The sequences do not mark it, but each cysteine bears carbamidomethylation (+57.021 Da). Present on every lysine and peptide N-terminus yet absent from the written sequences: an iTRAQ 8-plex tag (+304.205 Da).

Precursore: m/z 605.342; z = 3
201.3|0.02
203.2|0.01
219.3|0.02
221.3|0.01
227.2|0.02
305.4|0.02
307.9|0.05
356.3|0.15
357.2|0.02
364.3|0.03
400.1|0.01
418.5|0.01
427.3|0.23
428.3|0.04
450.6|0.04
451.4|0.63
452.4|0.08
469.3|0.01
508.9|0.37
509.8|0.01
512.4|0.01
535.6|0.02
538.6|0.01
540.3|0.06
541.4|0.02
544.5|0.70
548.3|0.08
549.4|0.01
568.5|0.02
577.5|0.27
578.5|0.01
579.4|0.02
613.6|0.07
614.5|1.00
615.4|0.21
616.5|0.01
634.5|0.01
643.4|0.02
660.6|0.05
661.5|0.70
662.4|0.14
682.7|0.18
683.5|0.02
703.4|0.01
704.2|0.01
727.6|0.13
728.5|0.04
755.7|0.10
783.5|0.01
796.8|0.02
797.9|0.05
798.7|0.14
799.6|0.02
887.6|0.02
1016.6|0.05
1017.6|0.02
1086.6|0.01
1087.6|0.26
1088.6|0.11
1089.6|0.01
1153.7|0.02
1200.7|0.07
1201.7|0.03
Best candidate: NEIPEEALYK 0.99
Formula: C68[13C]14H132N18[15N]2O25
Intensity explained: 82%
Cleavages seen: 7 of 9
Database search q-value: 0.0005
Protein match: Plasma membrane calcium-transporting ATPase 1 (Atp2b1, P11505)
Neutral mass: 1813.004 Da
Order not fixed by the main ion series: N1-E2, P4-E5
Identified fragments: 307.9: y2 2+, 364.3: y3 2+, 451.4: y1, 452.4: y1 isotope, 508.9: b6 2+, 544.5: b7 2+, 548.3: b2, 549.4: b2 isotope, 568.5: y7-H2O 2+, 577.5: y7 2+, 614.5: y2, 615.4: y2 isotope, 661.5: b3, 662.4: b3 isotope, 682.7: b9 2+, 727.6: y3, 728.5: y3 isotope, 798.7: y4, 799.6: y4 isotope, 887.6: b5, 1016.6: b6, 1017.6: b6 isotope, 1087.6: b7, 1088.6: b7 isotope, 1153.7: y7, 1200.7: b8, 1201.7: b8 isotope

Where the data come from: Organism: Rattus rattus. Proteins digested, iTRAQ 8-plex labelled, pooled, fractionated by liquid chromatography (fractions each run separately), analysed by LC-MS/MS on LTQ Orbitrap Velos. Experimental condition: material: INS-1E insulinoma cells; strain: INS-1E. The peptides result from digestion with trypsin. Spectra were recorded on LTQ Orbitrap Velos using CID fragmentation. The fragment scans are low resolution (about ±0.5 m/z).